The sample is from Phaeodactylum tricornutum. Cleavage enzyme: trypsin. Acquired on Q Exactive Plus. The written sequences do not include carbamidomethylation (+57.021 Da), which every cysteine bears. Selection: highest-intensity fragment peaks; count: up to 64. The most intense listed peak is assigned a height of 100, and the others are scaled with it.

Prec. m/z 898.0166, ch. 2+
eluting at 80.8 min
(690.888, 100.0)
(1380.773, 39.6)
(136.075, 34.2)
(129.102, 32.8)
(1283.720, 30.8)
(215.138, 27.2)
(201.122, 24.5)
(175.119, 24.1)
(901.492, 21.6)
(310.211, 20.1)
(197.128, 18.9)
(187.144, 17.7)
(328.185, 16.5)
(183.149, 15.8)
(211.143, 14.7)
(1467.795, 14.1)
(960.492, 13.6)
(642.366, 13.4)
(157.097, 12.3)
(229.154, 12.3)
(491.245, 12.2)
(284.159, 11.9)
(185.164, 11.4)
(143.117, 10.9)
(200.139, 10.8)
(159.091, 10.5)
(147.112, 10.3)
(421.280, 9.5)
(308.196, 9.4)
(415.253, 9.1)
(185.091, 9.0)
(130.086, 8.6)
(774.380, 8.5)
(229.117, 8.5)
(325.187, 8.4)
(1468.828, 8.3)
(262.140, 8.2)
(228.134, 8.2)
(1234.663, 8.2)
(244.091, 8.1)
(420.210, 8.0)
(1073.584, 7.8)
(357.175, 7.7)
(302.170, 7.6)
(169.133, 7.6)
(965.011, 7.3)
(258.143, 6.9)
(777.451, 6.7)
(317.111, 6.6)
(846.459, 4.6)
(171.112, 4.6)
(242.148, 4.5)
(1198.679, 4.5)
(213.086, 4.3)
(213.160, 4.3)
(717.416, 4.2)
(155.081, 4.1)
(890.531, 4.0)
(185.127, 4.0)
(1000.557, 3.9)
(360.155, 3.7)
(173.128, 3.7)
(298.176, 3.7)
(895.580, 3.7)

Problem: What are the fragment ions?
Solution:
y1: 147.112
y2: 262.140
y4: 420.210
y5: 491.245
y7: 717.416
y8: 846.459
y9: 960.492
y10: 1073.584
y12: 1283.720
y12(2+): 642.366
y13: 1380.773
y13(2+): 690.888
y14: 1467.795
b2: 215.138
b4: 415.253
y1-H2O: 129.102
y1-NH3: 130.086
b2-H2O: 197.128
b3-H2O: 310.211
a2: 187.144
internal SP-CO: 157.097
internal IS-CO: 173.128
internal PL-CO: 183.149
internal SP: 185.091
internal IA: 185.127
internal LN-CO: 200.139
internal IS: 201.122
internal PL: 211.143
internal LN: 228.134
internal NE: 244.091
internal TIS-H2O: 284.159
internal ISP: 298.176
internal TIS: 302.170
internal PPL: 308.196
internal LNE: 357.175
internal PPLL: 421.280

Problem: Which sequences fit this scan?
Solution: LTISPPLLNELIASADK (99%)

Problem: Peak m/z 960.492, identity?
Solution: m/z 960.492 = y9; the last 9 residues (NELIASADK), charge 1+.

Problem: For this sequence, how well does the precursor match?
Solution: Using the theoretical m/z of 898.0142, one obtains an error of +2.7 ppm.